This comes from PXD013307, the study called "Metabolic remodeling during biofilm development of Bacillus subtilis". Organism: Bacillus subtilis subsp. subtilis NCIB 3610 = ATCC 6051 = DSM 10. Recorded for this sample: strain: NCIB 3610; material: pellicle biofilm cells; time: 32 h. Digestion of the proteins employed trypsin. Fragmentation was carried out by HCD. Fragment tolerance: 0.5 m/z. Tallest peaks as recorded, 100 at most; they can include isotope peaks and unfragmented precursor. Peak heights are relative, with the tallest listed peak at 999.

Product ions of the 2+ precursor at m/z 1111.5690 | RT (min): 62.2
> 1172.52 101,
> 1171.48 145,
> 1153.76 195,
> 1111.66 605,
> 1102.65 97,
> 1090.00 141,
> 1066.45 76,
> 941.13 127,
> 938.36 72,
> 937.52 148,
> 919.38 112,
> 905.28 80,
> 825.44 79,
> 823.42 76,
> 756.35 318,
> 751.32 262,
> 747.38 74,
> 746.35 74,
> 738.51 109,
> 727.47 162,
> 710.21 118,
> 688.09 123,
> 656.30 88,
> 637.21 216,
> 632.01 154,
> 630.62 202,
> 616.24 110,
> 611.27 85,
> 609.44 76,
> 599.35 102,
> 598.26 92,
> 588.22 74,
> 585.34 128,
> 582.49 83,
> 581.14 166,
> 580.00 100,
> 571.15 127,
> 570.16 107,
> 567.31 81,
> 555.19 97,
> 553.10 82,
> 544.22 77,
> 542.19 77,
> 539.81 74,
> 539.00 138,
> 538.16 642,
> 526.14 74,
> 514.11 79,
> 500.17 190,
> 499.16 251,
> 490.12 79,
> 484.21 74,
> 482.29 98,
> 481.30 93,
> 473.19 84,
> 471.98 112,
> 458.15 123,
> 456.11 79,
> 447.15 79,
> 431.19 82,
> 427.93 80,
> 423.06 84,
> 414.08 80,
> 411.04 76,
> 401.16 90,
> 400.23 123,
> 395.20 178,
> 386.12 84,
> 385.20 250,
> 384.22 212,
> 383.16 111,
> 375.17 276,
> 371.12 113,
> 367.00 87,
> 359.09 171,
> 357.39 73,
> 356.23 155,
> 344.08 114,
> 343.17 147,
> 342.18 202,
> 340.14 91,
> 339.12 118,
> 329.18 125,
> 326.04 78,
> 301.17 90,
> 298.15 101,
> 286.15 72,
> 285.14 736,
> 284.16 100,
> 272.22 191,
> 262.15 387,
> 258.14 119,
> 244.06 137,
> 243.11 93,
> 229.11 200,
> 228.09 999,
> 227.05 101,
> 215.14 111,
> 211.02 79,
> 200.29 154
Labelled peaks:
284.16	y2 +HK
431.19	y3 +F
544.22	y4 +L
756.35	y6 +PD
919.38	y7 +Y
941.13	y16++
227.05	b2 +LL
342.18	b3 +D
585.34	b5 +WG
567.31	b5-H2O
825.44	b8-NH3
656.30	a6
1102.65	precursor-H2O++
Call: LLDWGVTGVFTNYPDLFHK
Est. probability: 0.90
Other contenders: nothing close
Chemical formula: C107H152N24O28 | Mass error: +1.2 ppm | Matched intensity: 11% | Bond coverage: 8 of 18 | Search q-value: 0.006 | From protein: Glycerophosphodiester phosphodiesterase (glpQ, P37965) | Taxon: Bacillus subtilis